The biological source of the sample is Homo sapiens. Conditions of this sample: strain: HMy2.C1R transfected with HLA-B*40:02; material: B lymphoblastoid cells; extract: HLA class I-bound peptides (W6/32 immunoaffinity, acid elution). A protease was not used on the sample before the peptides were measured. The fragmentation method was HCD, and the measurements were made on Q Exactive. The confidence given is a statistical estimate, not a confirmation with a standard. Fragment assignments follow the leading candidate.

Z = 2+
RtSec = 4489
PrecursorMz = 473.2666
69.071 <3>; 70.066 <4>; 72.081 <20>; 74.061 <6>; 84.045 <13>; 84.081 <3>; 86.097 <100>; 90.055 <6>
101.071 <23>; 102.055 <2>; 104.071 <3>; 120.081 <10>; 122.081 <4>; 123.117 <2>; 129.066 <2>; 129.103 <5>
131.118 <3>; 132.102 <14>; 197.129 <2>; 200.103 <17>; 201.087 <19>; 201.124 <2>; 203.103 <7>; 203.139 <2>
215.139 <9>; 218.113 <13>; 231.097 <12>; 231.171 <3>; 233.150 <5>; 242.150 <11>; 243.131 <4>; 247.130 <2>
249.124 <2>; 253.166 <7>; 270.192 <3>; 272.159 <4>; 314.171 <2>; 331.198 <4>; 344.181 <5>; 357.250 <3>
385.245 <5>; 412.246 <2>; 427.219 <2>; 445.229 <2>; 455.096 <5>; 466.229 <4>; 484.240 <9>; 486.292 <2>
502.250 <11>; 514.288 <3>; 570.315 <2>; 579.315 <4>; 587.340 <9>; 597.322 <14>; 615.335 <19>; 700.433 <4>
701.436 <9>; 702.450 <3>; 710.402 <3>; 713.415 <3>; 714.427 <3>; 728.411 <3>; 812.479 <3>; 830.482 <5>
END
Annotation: a1 (74.061) | imm E-H2O (84.045) | imm L/I (86.097) | y1 (90.055) | imm Q (101.071) | imm E (102.055) | int(LT-H2O) (197.129) | y2-H2O (200.103) | y2-NH3 (201.087) | a2 (203.103) | int(LT) (215.139) | y2 (218.113) | b2 (231.097) | int(IQ) (242.150) | int(LTG) (272.159) | y3-NH3 (314.171) | y3 (331.198) | b3 (344.181) | int(LTGI) (385.245) | b4-H2O (427.219) | b4 (445.229) | b5-H2O (484.240) | b5 (502.250) | a6 (587.340) | b6-H2O (597.322) | b6 (615.335) | b7-H2O (710.402)
Peptide: TELTGIIQA
Estimated confidence: 99%
PTMs: none | Molecular formula: C41H72N10O15 | Calculated monoisotopic mass: 944.5179 Da | Precursor error: +0.8 ppm | Matched intensity: 68% | Cleavages seen: 7 of 8 | From protein: ERI1 exoribonuclease 3 (ERI3, O43414) | Taxon: Homo sapiens | Precursor neutral mass: 944.519 Da | Stretches of unproven order: T1-E2